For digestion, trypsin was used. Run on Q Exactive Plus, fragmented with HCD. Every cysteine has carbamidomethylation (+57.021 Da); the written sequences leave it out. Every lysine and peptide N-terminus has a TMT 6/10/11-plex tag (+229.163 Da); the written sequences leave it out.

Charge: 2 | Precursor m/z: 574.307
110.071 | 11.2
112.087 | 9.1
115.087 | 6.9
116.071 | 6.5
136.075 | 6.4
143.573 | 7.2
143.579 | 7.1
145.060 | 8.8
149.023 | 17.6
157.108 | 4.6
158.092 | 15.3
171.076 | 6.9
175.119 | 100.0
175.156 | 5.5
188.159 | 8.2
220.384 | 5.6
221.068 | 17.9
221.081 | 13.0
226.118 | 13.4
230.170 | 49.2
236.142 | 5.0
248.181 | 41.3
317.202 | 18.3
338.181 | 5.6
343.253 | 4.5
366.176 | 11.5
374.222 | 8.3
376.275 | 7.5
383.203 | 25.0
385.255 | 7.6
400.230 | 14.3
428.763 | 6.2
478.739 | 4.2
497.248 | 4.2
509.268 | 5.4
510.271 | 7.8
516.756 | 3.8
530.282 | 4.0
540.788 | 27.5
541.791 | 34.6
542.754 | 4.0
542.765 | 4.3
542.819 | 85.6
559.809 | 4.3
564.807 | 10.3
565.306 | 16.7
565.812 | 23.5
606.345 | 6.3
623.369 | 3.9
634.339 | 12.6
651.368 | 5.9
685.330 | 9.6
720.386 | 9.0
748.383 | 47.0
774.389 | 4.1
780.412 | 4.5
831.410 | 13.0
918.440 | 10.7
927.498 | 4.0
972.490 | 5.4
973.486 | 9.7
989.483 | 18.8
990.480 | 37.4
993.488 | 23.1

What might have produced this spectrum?
1. SGPYNPQR	confident

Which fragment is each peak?
imm. R-NH3 (112.087), imm. Y (136.075), y1-H2O+ (157.108), y1-NH3+ (158.092), y1+ (175.119), intact tag (230.170), b1+ (317.202), b2+ (374.222), y3-NH3+ (383.203), y3+ (400.230), y4-NH3+ (497.248), precursor-H2O++ (565.306), precursor-H2O++ M+1 (565.812), a4+ (606.345), b4+ (634.339), a5+ (720.386), b5+ (748.383), y6+ (774.389), y7+ (831.410), b7+ (973.486)

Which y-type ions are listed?
y1, y3, y6 and y7.